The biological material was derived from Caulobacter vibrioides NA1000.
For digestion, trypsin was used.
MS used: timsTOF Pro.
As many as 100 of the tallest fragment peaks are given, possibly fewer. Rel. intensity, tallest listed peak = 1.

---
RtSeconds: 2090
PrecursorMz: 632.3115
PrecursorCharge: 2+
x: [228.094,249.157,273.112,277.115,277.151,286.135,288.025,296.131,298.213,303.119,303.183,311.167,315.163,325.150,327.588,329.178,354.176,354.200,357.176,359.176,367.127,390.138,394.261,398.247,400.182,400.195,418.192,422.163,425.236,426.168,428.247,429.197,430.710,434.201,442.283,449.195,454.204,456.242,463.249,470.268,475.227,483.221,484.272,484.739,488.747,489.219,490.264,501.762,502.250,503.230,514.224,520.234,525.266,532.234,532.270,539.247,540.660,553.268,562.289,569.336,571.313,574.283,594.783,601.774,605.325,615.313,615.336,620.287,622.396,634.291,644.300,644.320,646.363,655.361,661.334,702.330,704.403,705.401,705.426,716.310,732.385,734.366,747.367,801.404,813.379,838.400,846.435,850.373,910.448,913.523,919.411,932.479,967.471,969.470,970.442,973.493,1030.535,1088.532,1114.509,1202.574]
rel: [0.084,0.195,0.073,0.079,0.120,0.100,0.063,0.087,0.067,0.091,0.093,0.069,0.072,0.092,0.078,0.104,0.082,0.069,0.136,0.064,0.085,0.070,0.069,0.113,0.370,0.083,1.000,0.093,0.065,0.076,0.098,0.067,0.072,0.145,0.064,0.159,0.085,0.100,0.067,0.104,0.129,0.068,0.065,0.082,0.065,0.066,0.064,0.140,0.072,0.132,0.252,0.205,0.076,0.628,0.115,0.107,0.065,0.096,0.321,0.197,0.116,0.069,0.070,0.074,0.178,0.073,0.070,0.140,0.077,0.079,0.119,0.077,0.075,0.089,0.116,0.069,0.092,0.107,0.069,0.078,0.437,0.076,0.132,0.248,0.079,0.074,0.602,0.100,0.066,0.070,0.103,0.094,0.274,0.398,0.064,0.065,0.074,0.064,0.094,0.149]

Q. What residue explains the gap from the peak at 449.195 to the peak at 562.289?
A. The spacing of 113.094 matches leucine or isoleucine (L/I), whose residue mass is 113.084.

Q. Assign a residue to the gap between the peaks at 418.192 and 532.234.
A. The separation is 114.042, consistent with asparagine (N) at residue mass 114.043.

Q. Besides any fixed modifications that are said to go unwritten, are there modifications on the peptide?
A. No modifications to list.

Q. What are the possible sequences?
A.
#1 YLGDLAVNPSGTG (99%)

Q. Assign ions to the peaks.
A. 418.192 y5, 532.234 y6 +N, 702.330 y8 +AV, 277.151 b2 +YL, 449.195 b4 +GD, 562.289 b5 +L, 732.385 b7 +AV, 846.435 b8 +N, 1030.535 b10 +PS, 400.182 y5-H2O, 514.224 y6-H2O, 969.470 y11-H2O, 970.442 y11-NH3, 615.313 b6-H2O, 249.157 a2, 357.176 internal GDLA

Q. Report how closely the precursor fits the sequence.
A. Error in ppm: -4.6 (calculated m/z 632.3144).

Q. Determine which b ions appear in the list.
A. b2, b4, b5, b7, b8 and b10.

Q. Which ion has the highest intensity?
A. The peak at m/z 418.192 is assigned to y5, which represents the last 5 residues (PSGTG), charge 1+.